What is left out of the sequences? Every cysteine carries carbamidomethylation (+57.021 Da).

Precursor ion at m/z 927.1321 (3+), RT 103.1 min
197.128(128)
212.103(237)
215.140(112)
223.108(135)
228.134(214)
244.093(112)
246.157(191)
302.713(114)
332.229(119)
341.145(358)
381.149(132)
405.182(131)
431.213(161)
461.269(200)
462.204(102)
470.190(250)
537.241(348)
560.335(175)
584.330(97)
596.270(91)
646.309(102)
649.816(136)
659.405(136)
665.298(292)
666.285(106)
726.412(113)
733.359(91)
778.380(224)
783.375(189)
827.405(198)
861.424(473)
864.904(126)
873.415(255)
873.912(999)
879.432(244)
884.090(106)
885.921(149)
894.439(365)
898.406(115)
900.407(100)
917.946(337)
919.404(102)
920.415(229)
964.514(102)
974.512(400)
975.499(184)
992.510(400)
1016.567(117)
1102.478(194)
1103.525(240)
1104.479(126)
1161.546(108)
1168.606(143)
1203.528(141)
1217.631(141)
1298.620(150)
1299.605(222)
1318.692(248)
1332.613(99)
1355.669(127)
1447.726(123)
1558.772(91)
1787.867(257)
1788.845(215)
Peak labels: 332.229 -> y3 +GKK, 461.269 -> y4 +E, 560.335 -> y5 +V, 659.405 -> y6 +V, 1016.567 -> y9 +DEI, 1217.631 -> y11 +NS, 1318.692 -> y12 +T, 1447.726 -> y13 +E, 1787.867 -> y16 +PNE, 894.439 -> y16 2+, 244.093 -> b2 +DQ, 381.149 -> b3 +H, 537.241 -> b5 +GV, 665.298 -> b6 +Q, 778.380 -> b7 +I, 879.432 -> b8 +T, 992.510 -> b9 +I, 1558.772 -> y14-H2O, 885.921 -> y16-NH3 2+, 861.424 -> b8-H2O, 431.213 -> b8-H2O 2+, 974.512 -> b9-H2O, 975.499 -> b9-NH3, 873.415 -> b16-H2O 2+, 873.912 -> b16-NH3 2+, 964.514 -> a9, 197.128 -> IT-H2O internal, 212.103 -> PN internal, 215.140 -> IT internal, 228.134 -> VQ internal, 341.145 -> PNE internal, 470.190 -> PNEE internal
Interpretation: DQHGVQITIPNEETNSDEIVVEGKK (0.99)
Formula: C117H191N33O45 | Monoisotopic mass: 2778.3672 Da | Error: +2.6 ppm | Bond coverage: 15 of 24 | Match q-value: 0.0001 | From protein: K Homology domain-containing protein (vgln-1, Q17832) | Residues: 446-470 | Measured neutral mass: 2778.374 Da | Order not shown by the fragments: D1-Q2, G4-V5, P10-E12, N15-S16, D17-I19, G23-K25

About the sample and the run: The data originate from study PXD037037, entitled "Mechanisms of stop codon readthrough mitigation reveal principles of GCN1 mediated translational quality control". The study's record names Caenorhabditis elegans and Homo sapiens. Proteolytic enzyme: trypsin. The instrument in this experiment was Q Exactive HF; ions were fragmented by HCD.